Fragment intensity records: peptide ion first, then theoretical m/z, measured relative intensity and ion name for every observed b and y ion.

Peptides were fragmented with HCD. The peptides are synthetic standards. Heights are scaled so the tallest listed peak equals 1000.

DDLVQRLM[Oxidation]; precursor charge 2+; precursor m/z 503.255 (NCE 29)
(166.0532, 96) "y1"
(231.0612, 198) "b2"
(279.1373, 56) "y2"
(282.1521, 5) "y4²⁺"
(331.6863, 45) "y5²⁺"
(344.1452, 441) "b3"
(364.1903, 5) "b6²⁺"
(388.2284, 64) "y6²⁺"
(435.2384, 183) "y3"
(443.2137, 76) "b4"
(445.7419, 3) "y7²⁺"
(563.2970, 1000) "y4"
(662.3654, 609) "y5"
(727.3734, 72) "b6"
(775.4495, 118) "y6"
(840.4574, 52) "b7"

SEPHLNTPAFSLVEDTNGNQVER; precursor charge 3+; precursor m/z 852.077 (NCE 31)
(175.1190, 300) "y1"
(217.0819, 100) "b2"
(304.1616, 250) "y2"
(314.1347, 15) "b3"
(403.2299, 179) "y3"
(438.7141, 18) "b8²⁺"
(451.1936, 76) "b4"
(459.2254, 23) "y8²⁺"
(474.2327, 162) "b9²⁺"
(531.2885, 138) "y4"
(547.7669, 124) "b10²⁺"
(564.2776, 136) "b5"
(591.2829, 220) "b11²⁺"
(630.7944, 26) "y11²⁺"
(645.3315, 128) "y5"
(647.8250, 64) "b12²⁺"
(678.3206, 149) "b6"
(697.3591, 30) "b13²⁺"
(702.3529, 468) "y6"
(761.8804, 19) "b14²⁺"
(779.3682, 366) "b7"
(816.3959, 462) "y7"
(819.3939, 17) "b15²⁺"
(917.4435, 504) "y8"
(947.4581, 375) "b9"
(1032.4705, 656) "y9"
(1076.5007, 40) "b20²⁺"
(1094.5265, 135) "b10"
(1161.5131, 1000) "y10"
(1181.5586, 265) "b11"
(1260.5815, 406) "y11"
(1294.6426, 143) "b12"
(1373.6655, 61) "y12"
(1393.7111, 62) "b13"
(1460.6976, 48) "y13"
(1522.7537, 23) "b14"

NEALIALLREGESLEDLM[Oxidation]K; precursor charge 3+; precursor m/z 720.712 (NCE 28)
(147.1128, 39) "y1"
(244.0928, 743) "b2"
(294.1482, 56) "y2"
(315.1299, 763) "b3"
(407.2323, 87) "y3"
(426.2126, 6) "y7²⁺"
(428.2140, 348) "b4"
(497.8058, 14) "b9²⁺"
(522.2592, 47) "y4"
(541.2980, 78) "b5"
(612.3351, 46) "b6"
(651.3018, 53) "y5"
(655.3591, 5) "b12²⁺"
(661.8165, 98) "y11²⁺"
(718.3585, 179) "y12²⁺"
(725.4192, 19) "b7"
(764.3859, 23) "y6"
(774.9005, 259) "y13²⁺"
(810.4191, 949) "y14²⁺"
(838.5033, 6) "b8"
(851.4179, 64) "y7"
(866.9611, 1000) "y15²⁺"
(923.5032, 571) "y16²⁺"
(959.0217, 849) "y17²⁺"
(980.4605, 13) "y8"
(1023.5430, 29) "y18²⁺"
(1037.4819, 15) "y9"
(1166.5245, 27) "y10"

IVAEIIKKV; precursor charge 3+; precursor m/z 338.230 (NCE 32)
(118.0863, 135) "y1"
(213.1598, 138) "b2"
(244.1838, 32) "y4²⁺"
(246.1812, 1000) "y2"
(284.1969, 38) "b3"
(300.7258, 131) "y5²⁺"
(365.2471, 93) "y6²⁺"
(374.2762, 938) "y3"
(400.7657, 283) "y7²⁺"
(413.2395, 82) "b4"
(450.2999, 91) "y8²⁺"
(487.3603, 447) "y4"
(600.4443, 417) "y5"
(729.4869, 337) "y6"
(800.5240, 402) "y7"

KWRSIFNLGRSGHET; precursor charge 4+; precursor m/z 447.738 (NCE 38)
(120.0655, 1000) "y1"
(249.1081, 40) "y2"
(279.6610, 48) "b4²⁺"
(336.2030, 53) "b5²⁺"
(386.1670, 56) "y3"
(409.7372, 67) "b6²⁺"
(428.7172, 82) "y8²⁺"
(466.7587, 76) "b7²⁺"
(468.2616, 231) "b12³⁺"
(485.7387, 45) "y9²⁺"
(513.9479, 59) "b13³⁺"
(530.2205, 29) "y5"
(551.8115, 32) "b9²⁺"
(553.9498, 108) "y14³⁺"
(558.3147, 72) "b4"
(701.8887, 429) "b12²⁺"
(737.3815, 35) "y13²⁺"
(743.3431, 204) "y7"
(770.4182, 46) "b13²⁺"
(818.4672, 58) "b6"
(856.4272, 81) "y8"
(932.5101, 79) "b7"
(970.4701, 47) "y9"

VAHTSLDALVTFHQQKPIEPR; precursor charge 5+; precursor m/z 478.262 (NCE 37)
(171.1128, 32) "b2"
(175.1190, 159) "y1"
(248.6293, 15) "b5²⁺"
(272.1717, 1000) "y2"
(306.1792, 182) "y5²⁺"
(308.1717, 236) "b3"
(362.6848, 20) "b7²⁺"
(370.2267, 33) "y6²⁺"
(378.2122, 56) "y9³⁺"
(401.2143, 122) "y3"
(409.2194, 102) "b4"
(427.2350, 55) "y10³⁺"
(460.9176, 58) "y11³⁺"
(493.9404, 33) "y12³⁺"
(496.2514, 159) "b5"
(498.2853, 35) "y8²⁺"
(566.8147, 350) "y9²⁺"
(609.3355, 33) "b6"
(611.3511, 917) "y5"
(640.3489, 134) "y10²⁺"
(690.8727, 300) "y11²⁺"
(724.3624, 161) "b7"
(739.4461, 156) "y6"
(740.4070, 170) "y12²⁺"
(795.3995, 75) "b8"
(796.9490, 34) "y13²⁺"
(867.5047, 200) "y7"
(995.5632, 204) "y8"
(1132.6222, 43) "y9"

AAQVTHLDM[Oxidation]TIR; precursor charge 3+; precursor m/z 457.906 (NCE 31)
(143.0815, 724) "b2"
(175.1190, 277) "y1"
(271.1401, 165) "b3"
(288.2030, 161) "y2"
(326.1602, 10) "y5²⁺"
(370.2085, 16) "b4"
(382.7022, 24) "y6²⁺"
(389.2507, 200) "y3"
(451.2317, 1000) "y7²⁺"
(501.7555, 810) "y8²⁺"
(536.2861, 295) "y4"
(551.2897, 593) "y9²⁺"
(599.3002, 10) "b11²⁺"
(608.3151, 12) "b6"
(615.3190, 241) "y10²⁺"
(650.8375, 264) "y11²⁺"
(651.3130, 756) "y5"
(764.3971, 698) "y6"
(901.4560, 234) "y7"
(1002.5037, 254) "y8"
(1101.5721, 39) "y9"

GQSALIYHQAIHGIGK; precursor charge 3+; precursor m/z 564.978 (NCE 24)
(147.1128, 6) "y1"
(186.0873, 291) "b2"
(204.1343, 22) "y2"
(256.1530, 5) "y5²⁺"
(273.1194, 49) "b3"
(312.6950, 2) "y6²⁺"
(317.2183, 5) "y3"
(344.1565, 10) "b4"
(348.2136, 1) "y7²⁺"
(374.2398, 24) "y4"
(412.2429, 4) "y8²⁺"
(457.2405, 10) "b5"
(480.7723, 32) "y9²⁺"
(511.2987, 30) "y5"
(562.3040, 118) "y10²⁺"
(570.3246, 4) "b6"
(618.8460, 150) "y11²⁺"
(624.3828, 11) "y6"
(660.3464, 2) "b12²⁺"
(675.3881, 177) "y12²⁺"
(688.8571, 1) "b13²⁺"
(695.4199, 16) "y7"
(710.9066, 243) "y13²⁺"
(754.4226, 1000) "y14²⁺"
(773.9099, 3) "b15²⁺"
(823.4785, 15) "y8"
(960.5374, 15) "y9"
(1123.6007, 12) "y10"
(1236.6848, 2) "y11"

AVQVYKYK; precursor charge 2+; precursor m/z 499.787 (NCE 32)
(147.1128, 154) "y1"
(171.1128, 696) "b2"
(299.1714, 525) "b3"
(301.1708, 42) "y4²⁺"
(310.1761, 393) "y2"
(398.2398, 103) "b4"
(414.7343, 314) "y6²⁺"
(438.2711, 274) "y3"
(464.2686, 185) "y7²⁺"
(561.3031, 21) "b5"
(601.3344, 776) "y4"
(689.3981, 8) "b6"
(700.4028, 863) "y5"
(828.4614, 1000) "y6"
(852.4614, 27) "b7"
(927.5298, 25) "y7"

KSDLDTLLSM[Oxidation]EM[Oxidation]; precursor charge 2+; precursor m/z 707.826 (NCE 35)
(166.0532, 1000) "y1"
(216.1343, 62) "b2"
(295.0958, 709) "y2"
(331.1612, 146) "b3"
(387.2056, 16) "b7²⁺"
(442.1312, 336) "y3"
(443.7477, 21) "b8²⁺"
(444.2453, 165) "b4"
(487.2637, 27) "b9²⁺"
(529.1633, 440) "y4"
(559.2722, 291) "b5"
(560.7814, 11) "b10²⁺"
(642.2473, 83) "y5"
(660.3199, 194) "b6"
(773.4039, 462) "b7"
(886.4880, 375) "b8"
(973.5201, 108) "b9"
(1120.5554, 46) "b10"
(1249.5980, 41) "b11"

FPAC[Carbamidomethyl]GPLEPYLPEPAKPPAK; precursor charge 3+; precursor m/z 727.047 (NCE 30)
(147.1128, 37) "y1"
(245.1284, 30) "b2"
(315.2027, 17) "y3"
(316.1656, 15) "b3"
(354.7238, 312) "y7²⁺"
(412.2554, 557) "y4"
(419.2451, 12) "y8²⁺"
(467.7715, 446) "y9²⁺"
(476.1962, 29) "b4"
(524.3135, 108) "y10²⁺"
(533.2177, 36) "b5"
(540.3504, 49) "y5"
(611.3875, 29) "y6"
(630.2704, 13) "b6"
(654.3715, 45) "y12²⁺"
(708.4403, 813) "y7"
(743.3545, 101) "b7"
(823.9612, 12) "y15²⁺"
(837.4828, 74) "y8"
(852.4720, 17) "y16²⁺"
(872.3971, 780) "b8"
(884.4424, 10) "b16²⁺"
(934.5356, 1000) "y9"
(968.0059, 19) "y18²⁺"
(969.4499, 21) "b9"
(1016.5322, 8) "y19²⁺"
(1047.6198, 39) "y10"
(1132.5132, 471) "b10"
(1210.6830, 13) "y11"
(1245.5973, 211) "b11"
(1307.7358, 28) "y12"
(1471.6926, 16) "b13"